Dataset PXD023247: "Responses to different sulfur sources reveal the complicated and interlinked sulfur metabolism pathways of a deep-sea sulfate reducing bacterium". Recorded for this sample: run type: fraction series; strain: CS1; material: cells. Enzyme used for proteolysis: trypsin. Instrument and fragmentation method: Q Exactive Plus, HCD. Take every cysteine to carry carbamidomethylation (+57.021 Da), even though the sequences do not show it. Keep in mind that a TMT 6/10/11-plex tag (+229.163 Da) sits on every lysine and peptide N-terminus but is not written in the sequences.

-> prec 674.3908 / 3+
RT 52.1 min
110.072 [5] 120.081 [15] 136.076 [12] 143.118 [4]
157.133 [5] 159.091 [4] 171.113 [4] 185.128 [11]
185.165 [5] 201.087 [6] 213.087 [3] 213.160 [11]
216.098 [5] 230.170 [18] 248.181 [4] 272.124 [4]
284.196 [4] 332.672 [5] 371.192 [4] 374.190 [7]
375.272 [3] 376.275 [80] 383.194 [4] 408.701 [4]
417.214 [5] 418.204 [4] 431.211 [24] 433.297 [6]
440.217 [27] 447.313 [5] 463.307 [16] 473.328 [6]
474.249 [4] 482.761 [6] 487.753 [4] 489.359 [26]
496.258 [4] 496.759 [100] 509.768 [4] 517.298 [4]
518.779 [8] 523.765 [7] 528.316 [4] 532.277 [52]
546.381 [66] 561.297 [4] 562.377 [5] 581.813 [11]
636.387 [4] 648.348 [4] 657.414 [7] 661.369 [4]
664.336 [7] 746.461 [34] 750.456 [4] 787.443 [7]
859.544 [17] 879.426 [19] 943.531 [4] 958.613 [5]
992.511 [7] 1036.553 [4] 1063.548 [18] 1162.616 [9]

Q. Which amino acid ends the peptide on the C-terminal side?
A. Lysine, symbol K.

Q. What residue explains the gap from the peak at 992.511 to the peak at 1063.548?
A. The distance between the peaks is 71.037, which fits the residue mass of alanine (A), 71.037.

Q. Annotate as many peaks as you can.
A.
tag ion: 230.170
internal-LAV: 284.196
internal-LAEG: 371.192
y1: 376.275
y2: 489.359
b3: 517.298
y3: 546.381
y4-H2O: 657.414
b4: 664.336
y5: 746.461
y6: 859.544
b6: 879.426
y7: 958.613
b7: 992.511
b8: 1063.548
b9: 1162.616

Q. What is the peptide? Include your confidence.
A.
- MVGM(ox)TNLAVLAEGIK, 0.90
- M(ox)VGMTNLAVLAEGIK, 0.10
Same sequence; the site is what is uncertain.

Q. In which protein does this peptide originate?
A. NAD(P)-dependent oxidoreductase (DQK91_14375, A0A6P1ZEQ8), residues 175 to 189.